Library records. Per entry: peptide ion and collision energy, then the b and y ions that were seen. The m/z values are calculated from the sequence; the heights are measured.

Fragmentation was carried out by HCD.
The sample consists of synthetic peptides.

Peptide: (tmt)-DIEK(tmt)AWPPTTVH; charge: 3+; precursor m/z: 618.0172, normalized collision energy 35
156.077=999 y1
601.353=539 b6(2+)
508.313=210 b5(2+)
345.197=100 b1
255.145=70 y2
649.879=70 b7(2+)
1201.698=70 b6
748.929=60 b9(2+)
472.794=50 b4(2+)
799.453=50 b10(2+)
651.346=40 y6
848.987=40 b11(2+)
1015.619=40 b5
356.193=20 y3
458.281=20 b2
554.293=20 y5

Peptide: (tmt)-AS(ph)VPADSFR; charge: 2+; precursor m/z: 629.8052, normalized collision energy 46
175.119=999 y1
409.219=979 y3
301.207=420 b1
692.336=160 y6
322.187=110 y2
524.246=60 y4
791.405=50 y7
468.206=40 b2
567.274=30 b3
595.283=20 y5

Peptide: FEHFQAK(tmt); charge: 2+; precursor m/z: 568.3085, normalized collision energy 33
430.253=999 y5(2+)
722.440=679 y4
575.371=669 y3
414.177=609 b3
447.313=500 y2
376.276=240 y1
561.246=120 b4
494.774=80 y6(2+)
689.304=80 b5
859.499=60 y5
361.724=20 y4(2+)
760.341=20 b6

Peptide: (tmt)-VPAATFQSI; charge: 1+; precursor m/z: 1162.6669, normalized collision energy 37
329.239=999 b1
497.328=210 b3
568.366=190 b4
669.413=140 b5
426.291=70 b2
816.482=40 b6
834.436=30 y8
944.540=30 b7
132.102=20 y1
347.193=20 y3